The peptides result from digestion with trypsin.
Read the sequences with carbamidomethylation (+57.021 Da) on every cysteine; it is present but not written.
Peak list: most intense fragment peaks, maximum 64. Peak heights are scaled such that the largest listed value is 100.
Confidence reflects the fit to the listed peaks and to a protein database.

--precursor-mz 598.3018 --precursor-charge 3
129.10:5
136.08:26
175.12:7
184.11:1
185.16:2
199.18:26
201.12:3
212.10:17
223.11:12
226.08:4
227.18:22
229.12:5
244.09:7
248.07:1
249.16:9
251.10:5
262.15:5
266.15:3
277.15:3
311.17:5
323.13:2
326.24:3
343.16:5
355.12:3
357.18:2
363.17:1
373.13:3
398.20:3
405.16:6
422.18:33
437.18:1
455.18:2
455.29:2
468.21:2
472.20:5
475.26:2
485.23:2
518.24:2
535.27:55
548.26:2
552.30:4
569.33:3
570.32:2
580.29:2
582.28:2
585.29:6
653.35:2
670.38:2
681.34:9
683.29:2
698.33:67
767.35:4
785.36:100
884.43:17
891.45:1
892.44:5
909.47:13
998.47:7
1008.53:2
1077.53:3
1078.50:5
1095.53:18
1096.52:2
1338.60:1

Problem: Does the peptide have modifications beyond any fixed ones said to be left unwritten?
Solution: None to report.

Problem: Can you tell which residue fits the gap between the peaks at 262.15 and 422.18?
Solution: The spacing of 160.03 matches cysteine (C) with carbamidomethylation, whose residue mass is 160.03.

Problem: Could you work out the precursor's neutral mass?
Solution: Mass (neutral) 1791.884 Da, computed as (m/z − 1.00728) × 3.

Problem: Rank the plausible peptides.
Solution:
* ILVENEPNVSYICSR - 99%

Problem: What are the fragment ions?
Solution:
* 175.12 = y(1)
* 262.15 = y(2)
* 422.18 = y(3)
* 535.27 = y(4)
* 698.33 = y(5)
* 785.36 = y(6)
* 884.43 = y(7)
* 998.47 = y(8)
* 1095.53 = y(9)
* 548.26 = y(9)^2
* 1338.60 = y(11)
* 227.18 = b(2)
* 326.24 = b(3)
* 455.29 = b(4)
* 569.33 = b(5)
* 909.47 = b(8)
* 1008.53 = b(9)
* 405.16 = y(3)-NH3
* 518.24 = y(4)-NH3
* 767.35 = y(6)-H2O
* 1078.50 = y(9)-NH3
* 552.30 = b(5)-NH3
* 681.34 = b(6)-NH3
* 892.44 = b(8)-NH3
* 199.18 = a(2)
* 184.11 = PN-CO internal
* 201.12 = VE-CO internal
* 212.10 = PN internal
* 223.11 = SY-CO internal
* 226.08 = EN-H2O internal
* 229.12 = VE internal
* 244.09 = EN internal
* 248.07 = CS internal
* 249.16 = YI-CO internal
* 251.10 = SY internal
* 277.15 = YI internal
* 311.17 = PNV internal
* 343.16 = VEN internal
* 355.12 = ENE-H2O internal
* 373.13 = ENE internal
* 398.20 = PNVS internal
* 472.20 = VENE internal
* 136.08 = imm Y

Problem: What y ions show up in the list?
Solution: y1, y2, y3, y4, y5, y6, y7, y8, y9 and y11.